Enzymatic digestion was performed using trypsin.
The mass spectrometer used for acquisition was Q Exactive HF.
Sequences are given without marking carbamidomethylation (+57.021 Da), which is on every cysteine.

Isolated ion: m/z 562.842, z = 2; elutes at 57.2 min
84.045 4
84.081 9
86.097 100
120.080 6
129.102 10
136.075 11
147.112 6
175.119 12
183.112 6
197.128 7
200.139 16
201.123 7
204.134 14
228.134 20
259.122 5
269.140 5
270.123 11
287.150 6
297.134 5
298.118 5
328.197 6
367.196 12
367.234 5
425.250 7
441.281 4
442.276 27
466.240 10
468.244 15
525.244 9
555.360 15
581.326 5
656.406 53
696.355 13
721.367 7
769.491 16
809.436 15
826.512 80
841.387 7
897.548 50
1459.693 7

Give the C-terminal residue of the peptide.
R (arginine).

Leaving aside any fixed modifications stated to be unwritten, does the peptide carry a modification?
Negative.

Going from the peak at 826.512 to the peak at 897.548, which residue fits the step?
It works out to 71.036, which fits alanine (A) (residue mass 71.037).

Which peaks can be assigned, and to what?
y1 175.119 | y4 442.276 | y5 555.360 | y6 656.406 | y7 769.491 | y8 826.512 | y9 897.548 | b3 228.134 | y3-NH3 328.197 | y4-NH3 425.250 | a3 200.139 | internal PV 197.128 | immonium L/I 86.097

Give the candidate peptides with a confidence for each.
GGIAGLTLPVAR (firm)
Likely also present: QWLDITYGK (2+), giving y1 147.112 | y2 204.134 | y3 367.196 | y4 468.244 | y5 581.326 | y6 696.355 | y7 809.436